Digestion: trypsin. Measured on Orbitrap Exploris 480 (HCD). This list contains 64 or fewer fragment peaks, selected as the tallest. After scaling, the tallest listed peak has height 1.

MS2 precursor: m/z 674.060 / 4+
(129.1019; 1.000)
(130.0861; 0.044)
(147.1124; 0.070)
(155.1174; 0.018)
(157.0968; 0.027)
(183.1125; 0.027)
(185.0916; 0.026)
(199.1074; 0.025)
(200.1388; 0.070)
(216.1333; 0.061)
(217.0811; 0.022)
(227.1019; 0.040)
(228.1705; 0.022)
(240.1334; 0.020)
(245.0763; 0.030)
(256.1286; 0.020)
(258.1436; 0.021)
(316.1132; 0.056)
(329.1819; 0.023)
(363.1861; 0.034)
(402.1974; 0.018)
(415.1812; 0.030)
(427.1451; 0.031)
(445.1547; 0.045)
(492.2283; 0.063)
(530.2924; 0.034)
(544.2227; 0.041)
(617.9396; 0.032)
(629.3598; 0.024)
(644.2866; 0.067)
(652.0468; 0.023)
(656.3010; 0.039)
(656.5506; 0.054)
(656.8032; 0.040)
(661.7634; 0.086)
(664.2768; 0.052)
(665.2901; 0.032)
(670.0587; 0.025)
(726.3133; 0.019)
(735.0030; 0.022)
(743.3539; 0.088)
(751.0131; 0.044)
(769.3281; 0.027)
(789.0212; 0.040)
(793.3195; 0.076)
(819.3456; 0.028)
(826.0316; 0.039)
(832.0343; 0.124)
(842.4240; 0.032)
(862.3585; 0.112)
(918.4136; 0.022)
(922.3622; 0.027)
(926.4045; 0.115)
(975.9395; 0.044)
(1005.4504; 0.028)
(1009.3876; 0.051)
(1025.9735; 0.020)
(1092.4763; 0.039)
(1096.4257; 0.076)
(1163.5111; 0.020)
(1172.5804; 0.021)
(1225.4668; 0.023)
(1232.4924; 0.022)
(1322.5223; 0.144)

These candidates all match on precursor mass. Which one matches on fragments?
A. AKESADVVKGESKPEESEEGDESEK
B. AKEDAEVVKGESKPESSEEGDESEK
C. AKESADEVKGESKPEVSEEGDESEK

The answer is B.

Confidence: firm, 99%
Labelled peaks:
m/z 147.1124: y1
m/z 363.1861: y3
m/z 492.2283: y4
m/z 664.2768: y6
m/z 793.3195: y7
m/z 922.3622: y8
m/z 1009.3876: y9
m/z 1096.4257: y10
m/z 1225.4668: y11
m/z 1322.5223: y12
m/z 661.7634: y12 2+
m/z 769.3281: y14 2+
m/z 862.3585: y16 2+
m/z 926.4045: y17 2+
m/z 617.9396: y17 3+
m/z 975.9395: y18 2+
m/z 789.0212: y22 3+
m/z 832.0343: y23 3+
m/z 656.3010: y24 4+
m/z 200.1388: b2
m/z 329.1819: b3
m/z 644.2866: b6
m/z 743.3539: b7
m/z 842.4240: b8
m/z 129.1019: y1-H2O
m/z 130.0861: y1-NH3
m/z 258.1436: y2-H2O
m/z 183.1125: b2-NH3
m/z 199.1074: int(PE-CO)
m/z 216.1333: int(SK)
m/z 217.0811: int(ES)
m/z 227.1019: int(PE)
m/z 228.1705: int(VK)
m/z 245.0763: int(ED)
m/z 316.1132: int(EDA)
m/z 402.1974: int(KGES)
m/z 415.1812: int(DAEV)
m/z 445.1547: int(EDAE)
m/z 656.5506: y24 4+ isotope
m/z 656.8032: y24 4+ 2nd isotope